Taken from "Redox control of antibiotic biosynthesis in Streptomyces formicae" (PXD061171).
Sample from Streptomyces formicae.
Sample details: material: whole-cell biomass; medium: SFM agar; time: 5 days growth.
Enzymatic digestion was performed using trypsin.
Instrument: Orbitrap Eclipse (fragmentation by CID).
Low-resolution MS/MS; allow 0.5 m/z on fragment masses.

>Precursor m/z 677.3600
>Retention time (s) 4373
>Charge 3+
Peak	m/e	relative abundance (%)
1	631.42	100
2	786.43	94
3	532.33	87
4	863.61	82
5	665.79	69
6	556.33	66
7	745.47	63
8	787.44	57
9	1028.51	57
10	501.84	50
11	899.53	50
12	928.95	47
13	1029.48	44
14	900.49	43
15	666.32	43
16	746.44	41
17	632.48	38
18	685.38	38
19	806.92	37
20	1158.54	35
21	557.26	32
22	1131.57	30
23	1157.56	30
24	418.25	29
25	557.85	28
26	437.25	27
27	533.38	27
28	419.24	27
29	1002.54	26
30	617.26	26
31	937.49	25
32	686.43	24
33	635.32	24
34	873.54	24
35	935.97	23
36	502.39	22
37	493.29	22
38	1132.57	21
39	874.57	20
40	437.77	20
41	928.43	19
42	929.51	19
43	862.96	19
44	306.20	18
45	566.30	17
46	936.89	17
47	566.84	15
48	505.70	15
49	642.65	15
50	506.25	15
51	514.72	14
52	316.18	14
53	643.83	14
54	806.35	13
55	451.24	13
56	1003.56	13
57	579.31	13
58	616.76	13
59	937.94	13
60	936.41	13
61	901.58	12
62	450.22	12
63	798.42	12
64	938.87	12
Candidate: [TMTpro]-LNVNQEELTEHLMR
Probability correct: 0.99
Alternative assignments: nothing close
PTMs: a TMTpro tag on the N-terminus | Formula: C80[13C]7H145N23[15N]2O28S | Calculated mass: 2029.0587 Da | Source protein: Trigger factor (tig, A0A291Q7S0) | Organism: Streptomyces formicae | Residues the ladder does not order: none
Peak identities: [(631.42, "b(3)"), (786.43, "y(6)"), (532.33, "b(2)"), (556.33, "y(4)"), (745.47, "b(4)"), (787.44, "y(6) iso1"), (1028.51, "y(8)"), (899.53, "y(7)"), (928.95, "b(13)++"), (1029.48, "y(8) iso1"), (632.48, "b(3) iso1"), (685.38, "y(5)"), (557.26, "y(4) iso1"), (1131.57, "b(7)"), (1157.56, "y(9)"), (418.25, "b(1)"), (533.38, "b(2) iso1"), (419.24, "y(3)"), (1002.54, "b(6)"), (873.54, "b(5)"), (1132.57, "b(7) iso1"), (862.96, "b(12)++"), (306.20, "y(2)"), (566.30, "b(7)++"), (514.72, "y(8)++"), (806.35, "b(11)++"), (1003.56, "b(6) iso1"), (579.31, "y(9)++"), (450.22, "y(7)++")]